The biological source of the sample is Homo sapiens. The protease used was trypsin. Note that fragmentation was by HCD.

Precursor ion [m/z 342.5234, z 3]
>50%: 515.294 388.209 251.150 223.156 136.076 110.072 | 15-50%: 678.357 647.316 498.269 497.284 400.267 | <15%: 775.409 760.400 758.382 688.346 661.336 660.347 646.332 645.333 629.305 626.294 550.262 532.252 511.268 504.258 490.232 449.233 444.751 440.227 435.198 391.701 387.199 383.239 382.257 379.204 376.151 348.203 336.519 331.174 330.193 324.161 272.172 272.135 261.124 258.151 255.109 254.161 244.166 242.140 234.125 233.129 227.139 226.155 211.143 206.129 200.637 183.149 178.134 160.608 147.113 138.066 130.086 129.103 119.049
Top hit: HLPYDRPK
P(correct): 0.99
Mods: none; Formula: C47H72N14O12; Theoretical neutral mass: 1024.5454 Da; Matched intensity: 86%; Backbone bonds with an ion: 7 of 7; Protein: Apoptosis-inducing factor 3 (AIFM3, Q96NN9); Position in protein: 230-237; Protein's organism: Homo sapiens
Ion assignments: 110.072 imm(H); 129.103 y1-18; 130.086 y1-17; 136.076 imm(Y); 147.113 y1; 183.149 internal LP-28; 200.637 y3^2; 211.143 internal LP; 223.156 a2; 226.155 y2-18; 227.139 y2-17; 233.129 internal PY-28; 244.166 y2; 251.150 b2; 254.161 internal RP; 258.151 y4^2; 261.124 internal PY; 272.135 internal DR; 330.193 b3-18; 336.519 precursor-18^3; 348.203 b3; 376.151 internal PYD; 379.204 y6-18^2; 382.257 y3-18; 383.239 y3-17; 388.209 y6^2; 391.701 b6^2; 400.267 y3; 435.198 internal YDR; 440.227 b7^2; 444.751 y7^2; 497.284 y4-18; 498.269 y4-17; 511.268 b4; 515.294 y4; 532.252 internal PYDR; 626.294 b5; 629.305 internal PYDRP; 660.347 y5-18; 661.336 y5-17; 678.357 y5; 758.382 y6-17; 775.409 y6